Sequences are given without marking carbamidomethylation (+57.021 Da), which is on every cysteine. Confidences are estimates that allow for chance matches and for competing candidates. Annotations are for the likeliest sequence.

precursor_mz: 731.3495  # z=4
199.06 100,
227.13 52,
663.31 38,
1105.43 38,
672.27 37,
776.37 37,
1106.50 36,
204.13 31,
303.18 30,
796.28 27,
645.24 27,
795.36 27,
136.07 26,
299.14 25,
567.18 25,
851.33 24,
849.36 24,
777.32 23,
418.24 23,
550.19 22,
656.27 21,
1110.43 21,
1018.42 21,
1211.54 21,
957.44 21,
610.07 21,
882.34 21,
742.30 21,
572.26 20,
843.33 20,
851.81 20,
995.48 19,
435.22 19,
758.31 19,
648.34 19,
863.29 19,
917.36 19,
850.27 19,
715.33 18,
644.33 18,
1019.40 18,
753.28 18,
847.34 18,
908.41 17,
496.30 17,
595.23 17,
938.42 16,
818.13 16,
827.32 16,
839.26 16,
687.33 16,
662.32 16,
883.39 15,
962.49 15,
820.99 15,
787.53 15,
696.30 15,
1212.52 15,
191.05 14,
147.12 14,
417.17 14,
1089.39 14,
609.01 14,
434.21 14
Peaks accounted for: 147.12 -> y1 +K; 204.13 -> y2 +G; 303.18 -> y3 +V; 418.24 -> y4 +D; 648.34 -> y6 +TE; 795.36 -> y7 +F; 882.34 -> y8 +S; 995.48 -> y9 +I; 1110.43 -> y10 +D; 1211.54 -> y11 +T; 917.36 -> y17^2+; 227.13 -> b2 +LI; 1089.39 -> b9; 645.24 -> b11^2+ +IS; 847.34 -> b15-H2O^2+; 199.06 -> a2; 136.07 -> imm. Y; 1212.52 -> y11 iso1
Likeliest peptide: LIAFYDDNHISIDGHTDISFTEDVGK
Posterior probability: 0.99
Competing matches: nothing close
Molecular formula: C130H192N32O45
Share of listed intensity explained: 34%
Cleavages seen: 13 of 25
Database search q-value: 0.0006
Protein: Transketolase (Tery_0450, Q119B5)
Protein positions: 184-209
Taxon: Trichodesmium erythraeum
Precursor neutral mass: 2921.369 Da
Stretches of unproven order: A3-H9, I10-S11, I12-H15, T21-E22

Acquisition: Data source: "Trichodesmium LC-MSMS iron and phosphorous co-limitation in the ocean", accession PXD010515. Organism of origin: Trichodesmium erythraeum IMS101. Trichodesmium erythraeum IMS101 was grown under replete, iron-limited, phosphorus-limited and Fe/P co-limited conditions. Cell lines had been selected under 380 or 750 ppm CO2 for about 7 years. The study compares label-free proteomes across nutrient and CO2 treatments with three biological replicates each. Sample conditions: strain: IMS101. The peptides result from digestion with trypsin. Instrument: Orbitrap Fusion. The fragment scans are low resolution (about ±0.5 m/z).